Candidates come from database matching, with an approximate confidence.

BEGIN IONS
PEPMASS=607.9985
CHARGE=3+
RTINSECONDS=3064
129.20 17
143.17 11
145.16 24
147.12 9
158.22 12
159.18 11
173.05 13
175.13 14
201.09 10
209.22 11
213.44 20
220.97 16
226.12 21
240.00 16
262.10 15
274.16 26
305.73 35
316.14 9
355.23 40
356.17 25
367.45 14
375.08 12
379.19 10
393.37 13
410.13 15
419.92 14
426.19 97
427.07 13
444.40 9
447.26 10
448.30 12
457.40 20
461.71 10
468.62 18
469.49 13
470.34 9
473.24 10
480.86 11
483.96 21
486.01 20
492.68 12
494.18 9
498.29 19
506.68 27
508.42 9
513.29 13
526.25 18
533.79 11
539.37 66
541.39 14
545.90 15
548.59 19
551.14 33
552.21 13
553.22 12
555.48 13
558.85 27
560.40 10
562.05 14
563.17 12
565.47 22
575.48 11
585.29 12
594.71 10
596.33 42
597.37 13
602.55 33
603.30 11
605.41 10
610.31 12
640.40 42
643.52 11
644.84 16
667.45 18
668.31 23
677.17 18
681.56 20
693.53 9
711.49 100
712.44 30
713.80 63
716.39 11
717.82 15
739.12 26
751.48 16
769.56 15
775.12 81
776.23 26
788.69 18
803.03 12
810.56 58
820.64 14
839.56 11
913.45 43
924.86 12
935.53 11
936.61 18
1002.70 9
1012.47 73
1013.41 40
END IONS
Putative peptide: SGEPLRADSVVTAIAHAK [99%]
Modifications: none | Error: -0.4 ppm | Explained intensity: 40% | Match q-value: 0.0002 | Source protein: Phosphoglucosamine mutase (glmM, A9W9G7) | Neutral mass: 1820.974 Da
Peak identities: 147.12: y1 +K | 355.23: y3 +HA | 426.19: y4 +A | 539.37: y5 +I | 305.73: y6²⁺ +A | 711.49: y7 +T | 810.56: y8 +V | 775.12: y15²⁺ | 839.56: y16²⁺ +E | 145.16: b2 +SG | 274.16: b3 +E | 640.40: b6 +PLR | 913.45: b9 +ADS | 457.40: b9²⁺ | 1012.47: b10 +V | 803.03: b16²⁺ | 129.20: y1-H2O | 427.07: y4 M+1 | 712.44: y7 M+1 | 1013.41: b10 M+1

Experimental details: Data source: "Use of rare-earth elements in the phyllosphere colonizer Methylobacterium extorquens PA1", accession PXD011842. Taxon: Methylorubrum extorquens PA1. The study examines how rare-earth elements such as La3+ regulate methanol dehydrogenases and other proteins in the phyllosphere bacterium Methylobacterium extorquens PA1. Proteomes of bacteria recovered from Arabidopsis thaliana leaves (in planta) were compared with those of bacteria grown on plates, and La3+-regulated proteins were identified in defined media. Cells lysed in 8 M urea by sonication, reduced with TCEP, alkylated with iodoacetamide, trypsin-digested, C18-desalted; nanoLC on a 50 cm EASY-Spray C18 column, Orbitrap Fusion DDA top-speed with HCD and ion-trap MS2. The digestion used trypsin. Which instrument and fragmentation? Orbitrap Fusion and HCD. Fragment m/z values are accurate only to about 0.5.